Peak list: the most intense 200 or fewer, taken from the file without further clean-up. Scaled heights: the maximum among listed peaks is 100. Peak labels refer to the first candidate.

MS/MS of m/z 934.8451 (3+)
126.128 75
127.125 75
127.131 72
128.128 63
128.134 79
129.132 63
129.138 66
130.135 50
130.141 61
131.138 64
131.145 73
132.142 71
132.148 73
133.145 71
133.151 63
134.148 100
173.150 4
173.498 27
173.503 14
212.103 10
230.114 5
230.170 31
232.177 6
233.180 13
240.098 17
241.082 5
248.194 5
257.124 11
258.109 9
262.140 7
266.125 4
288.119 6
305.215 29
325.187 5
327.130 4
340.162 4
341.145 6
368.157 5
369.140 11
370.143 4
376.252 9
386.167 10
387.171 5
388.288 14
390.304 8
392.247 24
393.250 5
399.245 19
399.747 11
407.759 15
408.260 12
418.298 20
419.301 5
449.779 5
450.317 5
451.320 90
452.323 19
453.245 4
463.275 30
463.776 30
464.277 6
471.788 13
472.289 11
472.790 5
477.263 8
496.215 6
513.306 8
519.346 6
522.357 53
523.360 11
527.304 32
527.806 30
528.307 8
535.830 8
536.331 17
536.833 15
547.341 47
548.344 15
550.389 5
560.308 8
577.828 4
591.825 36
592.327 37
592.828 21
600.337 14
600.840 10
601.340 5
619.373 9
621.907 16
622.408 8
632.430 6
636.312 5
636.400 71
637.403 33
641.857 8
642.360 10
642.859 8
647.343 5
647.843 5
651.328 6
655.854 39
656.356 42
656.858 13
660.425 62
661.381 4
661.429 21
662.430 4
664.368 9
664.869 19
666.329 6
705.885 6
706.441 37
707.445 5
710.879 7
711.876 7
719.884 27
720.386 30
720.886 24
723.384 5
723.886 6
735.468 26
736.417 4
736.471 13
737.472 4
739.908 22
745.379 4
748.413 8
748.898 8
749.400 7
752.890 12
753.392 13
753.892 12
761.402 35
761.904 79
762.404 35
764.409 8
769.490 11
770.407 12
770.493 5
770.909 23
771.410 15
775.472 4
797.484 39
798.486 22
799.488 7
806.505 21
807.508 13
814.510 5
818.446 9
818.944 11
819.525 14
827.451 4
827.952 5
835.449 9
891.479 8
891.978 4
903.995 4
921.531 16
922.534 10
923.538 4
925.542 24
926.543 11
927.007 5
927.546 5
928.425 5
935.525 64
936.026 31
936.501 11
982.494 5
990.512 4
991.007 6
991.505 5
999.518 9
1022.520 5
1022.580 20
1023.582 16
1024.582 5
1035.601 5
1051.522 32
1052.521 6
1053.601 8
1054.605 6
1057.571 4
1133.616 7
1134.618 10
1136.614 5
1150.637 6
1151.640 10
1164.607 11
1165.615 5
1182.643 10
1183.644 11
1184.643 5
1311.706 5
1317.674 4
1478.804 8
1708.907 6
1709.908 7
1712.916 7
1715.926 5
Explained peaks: 126.128 (tag reporter); 127.125 (tag reporter); 127.131 (tag reporter); 128.128 (tag reporter); 128.134 (tag reporter); 129.132 (tag reporter); 129.138 (tag reporter); 130.135 (tag reporter); 130.141 (tag reporter); 131.138 (tag reporter); 131.145 (tag reporter); 132.142 (tag reporter); 132.148 (tag reporter); 133.145 (tag reporter); 133.151 (tag reporter); 134.148 (tag reporter); 212.103 (int(QT-H2O)); 230.114 (int(QT)); 240.098 (int(QE-H2O)); 257.124 (int(QQ)); 258.109 (int(QE)); 266.125 (int(HQ)); 288.119 (int(TDA)); 305.215 (tag ion); 368.157 (int(QQE-H2O)); 386.167 (int(QQE)); 387.171 (int(QQE) M+1); 390.304 (a1); 399.245 (b4++); 399.747 (b4++ M+1); 418.298 (b1); 419.301 (b1 M+1); 451.320 (y1); 452.323 (y1 M+1); 463.275 (b5++); 463.776 (b5++ M+1); 464.277 (b5++ M+2); 519.346 (a2); 522.357 (y2); 523.360 (y2 M+1); 527.304 (b6++); 527.806 (b6++ M+1); 528.307 (b6++ M+2); 547.341 (b2); 548.344 (b2 M+1); 591.825 (b7++); 592.327 (b7++ M+1); 592.828 (b7++ M+2); 619.373 (y3-NH3); 632.430 (a3); 636.400 (y3); 637.403 (y3 M+1); 647.343 (b8-NH3++); 647.843 (b8-NH3++ M+1); 655.854 (b8++); 656.356 (b8++ M+1); 656.858 (b8++ M+2); 660.425 (b3); 661.429 (b3 M+1); 662.430 (b3 M+2); 710.879 (b9-H2O++); 719.884 (b9++); 720.386 (b9++ M+1); 720.886 (b9++ M+2); 735.468 (y4); 736.471 (y4 M+1); 737.472 (y4 M+2); 761.402 (b10-H2O++); 769.490 (a4); 770.407 (b10++); 770.493 (a4 M+1); 797.484 (b4); 798.486 (b4 M+1); 799.488 (b4 M+2); 806.505 (y5); 807.508 (y5 M+1); 921.531 (y6); 922.534 (y6 M+1); 923.538 (y6 M+2); 925.542 (b5); 926.543 (b5 M+1); 927.546 (b5 M+2); 990.512 (b14-NH3++); 991.007 (b14-NH3++ M+1); 991.505 (b14-NH3++ M+2); 1022.580 (y7); 1023.582 (y7 M+1); 1024.582 (y7 M+2); 1053.601 (b6); 1054.605 (b6 M+1); 1133.616 (y8-NH3); 1134.618 (y8-NH3 M+1); 1150.637 (y8); 1182.643 (b7); 1183.644 (b7 M+1); 1184.643 (b7 M+2)
Best match: (tmtpro)-LELHQQEQQTLQTDAVNAK(tmtpro)
Reliability: 99%
Molecular formula: C108[13C]14H202N30[15N]4O40
Calculated monoisotopic mass: 2801.5169 Da
Mass error: -1.2 ppm
Share of listed intensity explained: 69%
Protein: Transmembrane and coiled-coil domain family 3 (Tmcc3, A0ABK0LNJ4)
Position in protein: 434-452
Organism: Rattus norvegicus
Measured neutral mass: 2801.513 Da

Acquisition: The sample was prepared from Rattus norvegicus. Sample conditions: material: whole brain. Peptides were produced with trypsin as the protease. Mass spectrometer Orbitrap Fusion, fragmentation HCD.